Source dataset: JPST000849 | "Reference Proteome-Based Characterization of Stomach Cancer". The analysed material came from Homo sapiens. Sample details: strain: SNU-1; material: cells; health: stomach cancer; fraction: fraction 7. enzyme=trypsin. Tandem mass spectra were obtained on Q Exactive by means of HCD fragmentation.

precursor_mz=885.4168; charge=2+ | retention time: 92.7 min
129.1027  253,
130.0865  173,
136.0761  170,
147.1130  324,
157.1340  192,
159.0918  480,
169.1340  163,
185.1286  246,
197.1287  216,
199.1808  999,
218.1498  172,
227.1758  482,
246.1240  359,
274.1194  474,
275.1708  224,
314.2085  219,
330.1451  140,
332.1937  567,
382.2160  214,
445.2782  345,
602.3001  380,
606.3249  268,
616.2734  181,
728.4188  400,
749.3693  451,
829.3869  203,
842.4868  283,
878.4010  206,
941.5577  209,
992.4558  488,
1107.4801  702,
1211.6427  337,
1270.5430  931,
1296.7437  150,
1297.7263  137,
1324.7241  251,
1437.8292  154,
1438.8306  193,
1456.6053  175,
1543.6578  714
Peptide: LISWYDNEFGYSNR(+6.02) [99%]
Molecular formula: C75[13C]6H110N20O25; Calculated mass: 1768.8152 Da; Mass error: +2.2 ppm; Matched intensity: 53%; Bond coverage: 8 of 13; Protein: Glyceraldehyde-3-phosphate dehydrogenase (GAPDH, P04406); Neutral mass: 1768.819 Da
Peak identities: 136.08 imm Y; 159.09 imm W; 199.18 a2; 227.18 b2; 246.12 internal SW-CO; 274.12 internal SW; 314.21 b3; 382.22 y3; 602.30 y5; 749.37 y6; 992.46 y8; 1107.48 y9; 1270.54 y10; 1543.66 y12